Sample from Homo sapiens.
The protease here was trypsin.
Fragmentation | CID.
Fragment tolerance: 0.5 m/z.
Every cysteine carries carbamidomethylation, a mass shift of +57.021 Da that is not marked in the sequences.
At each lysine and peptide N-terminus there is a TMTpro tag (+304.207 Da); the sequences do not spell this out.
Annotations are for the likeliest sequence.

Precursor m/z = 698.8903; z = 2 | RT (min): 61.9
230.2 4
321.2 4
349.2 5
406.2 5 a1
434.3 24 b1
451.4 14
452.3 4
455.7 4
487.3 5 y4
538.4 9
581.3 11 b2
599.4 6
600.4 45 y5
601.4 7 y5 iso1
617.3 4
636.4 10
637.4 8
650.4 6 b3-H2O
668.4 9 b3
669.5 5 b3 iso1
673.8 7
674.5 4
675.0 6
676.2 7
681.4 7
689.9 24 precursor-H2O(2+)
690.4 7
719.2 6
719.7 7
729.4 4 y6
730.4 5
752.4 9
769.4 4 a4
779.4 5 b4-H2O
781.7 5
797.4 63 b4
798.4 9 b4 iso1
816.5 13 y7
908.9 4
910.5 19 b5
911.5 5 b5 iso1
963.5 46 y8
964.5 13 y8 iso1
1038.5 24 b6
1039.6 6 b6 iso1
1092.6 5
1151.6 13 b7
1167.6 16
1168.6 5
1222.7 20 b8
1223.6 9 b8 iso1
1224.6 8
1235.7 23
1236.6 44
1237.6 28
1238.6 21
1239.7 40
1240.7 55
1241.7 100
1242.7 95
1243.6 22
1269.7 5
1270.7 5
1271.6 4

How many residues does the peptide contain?
9 residues long.

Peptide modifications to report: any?
No, nothing to report.

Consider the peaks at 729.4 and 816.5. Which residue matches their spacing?
The residue mass of serine (S) is 87.0, which matches the gap of 87.1.

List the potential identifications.
EFSEIQLAR
Confidence: 0.99

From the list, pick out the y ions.
y4, y5, y6, y7 and y8.

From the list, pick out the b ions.
b1, b2, b3, b4, b5, b6, b7 and b8.